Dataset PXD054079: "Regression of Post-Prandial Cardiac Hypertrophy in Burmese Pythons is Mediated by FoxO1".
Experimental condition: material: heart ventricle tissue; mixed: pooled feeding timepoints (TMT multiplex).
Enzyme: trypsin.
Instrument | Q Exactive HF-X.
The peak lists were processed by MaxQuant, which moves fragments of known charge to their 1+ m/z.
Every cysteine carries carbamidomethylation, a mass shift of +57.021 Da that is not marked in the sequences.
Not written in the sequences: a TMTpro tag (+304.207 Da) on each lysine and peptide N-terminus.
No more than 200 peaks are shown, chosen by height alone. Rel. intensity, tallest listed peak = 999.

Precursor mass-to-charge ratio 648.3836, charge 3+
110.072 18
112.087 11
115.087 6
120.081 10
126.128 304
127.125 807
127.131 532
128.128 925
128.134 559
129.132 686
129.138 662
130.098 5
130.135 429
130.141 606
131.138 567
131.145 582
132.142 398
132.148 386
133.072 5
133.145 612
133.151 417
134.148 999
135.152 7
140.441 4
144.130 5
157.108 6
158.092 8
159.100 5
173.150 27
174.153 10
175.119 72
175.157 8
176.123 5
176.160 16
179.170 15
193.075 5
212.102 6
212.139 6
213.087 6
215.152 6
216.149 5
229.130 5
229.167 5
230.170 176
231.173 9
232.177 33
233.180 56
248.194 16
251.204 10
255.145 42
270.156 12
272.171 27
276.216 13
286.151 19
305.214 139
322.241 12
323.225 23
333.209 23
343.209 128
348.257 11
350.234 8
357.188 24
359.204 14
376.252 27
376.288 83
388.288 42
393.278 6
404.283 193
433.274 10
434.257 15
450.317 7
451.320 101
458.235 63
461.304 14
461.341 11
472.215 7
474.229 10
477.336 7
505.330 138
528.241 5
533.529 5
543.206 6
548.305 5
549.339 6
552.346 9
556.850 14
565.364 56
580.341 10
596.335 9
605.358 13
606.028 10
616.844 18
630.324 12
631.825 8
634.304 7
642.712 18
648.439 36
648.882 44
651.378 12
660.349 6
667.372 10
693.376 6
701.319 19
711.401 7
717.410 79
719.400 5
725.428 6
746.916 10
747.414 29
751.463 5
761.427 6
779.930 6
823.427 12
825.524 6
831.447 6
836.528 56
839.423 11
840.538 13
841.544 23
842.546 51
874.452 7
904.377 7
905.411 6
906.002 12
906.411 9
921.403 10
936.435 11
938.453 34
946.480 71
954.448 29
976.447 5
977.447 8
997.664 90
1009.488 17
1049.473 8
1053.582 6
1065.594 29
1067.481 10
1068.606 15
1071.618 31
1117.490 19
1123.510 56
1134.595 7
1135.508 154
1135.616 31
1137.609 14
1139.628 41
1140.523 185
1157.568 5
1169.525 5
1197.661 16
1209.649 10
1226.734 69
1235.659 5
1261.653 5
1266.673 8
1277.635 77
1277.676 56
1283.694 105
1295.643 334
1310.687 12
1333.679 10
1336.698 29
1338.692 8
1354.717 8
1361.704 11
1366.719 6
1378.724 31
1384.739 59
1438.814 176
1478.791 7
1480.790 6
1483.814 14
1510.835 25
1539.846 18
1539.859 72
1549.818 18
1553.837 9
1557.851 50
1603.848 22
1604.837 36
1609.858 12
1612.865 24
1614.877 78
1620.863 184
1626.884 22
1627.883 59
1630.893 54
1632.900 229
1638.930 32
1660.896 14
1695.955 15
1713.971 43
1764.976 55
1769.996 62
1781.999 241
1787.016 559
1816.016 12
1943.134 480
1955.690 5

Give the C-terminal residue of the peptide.
Lysine, symbol K.

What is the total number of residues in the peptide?
Peptide length = 9 residues.

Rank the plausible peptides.
VTPDNDKNK
Chance of being right: 99%

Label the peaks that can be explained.
126.128 -> reporter | 127.125 -> reporter | 127.131 -> reporter | 128.128 -> reporter | 128.134 -> reporter | 129.132 -> reporter | 129.138 -> reporter | 130.135 -> reporter | 130.141 -> reporter | 131.138 -> reporter | 131.145 -> reporter | 132.142 -> reporter | 132.148 -> reporter | 133.145 -> reporter | 133.151 -> reporter | 134.148 -> reporter | 135.152 -> reporter | 305.214 -> tag ion | 376.288 -> a1 | 404.283 -> b1 | 451.320 -> y1 | 477.336 -> a2 | 505.330 -> b2 | 556.850 -> y4^2+ | 565.364 -> y2 | 605.358 -> y5-NH3^2+ | 642.712 -> prec-NH3^3+ | 711.401 -> y7-NH3^2+ | 717.410 -> b4 | 746.916 -> b8^2+ | 761.427 -> y8-H2O^2+ | 831.447 -> b5 | 946.480 -> b6 | 997.664 -> y3 | 1226.734 -> y5 | 1438.814 -> y7 | 1539.859 -> y8 | 1943.134 -> prec

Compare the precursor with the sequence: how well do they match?
Calc. m/z 648.3841, error -0.8 ppm.

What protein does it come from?
Filamin-B isoform X1 (FLNB, A0A9F2NB81), residues 305 to 313.

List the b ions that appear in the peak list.
b1, b2, b4, b5, b6 and b8.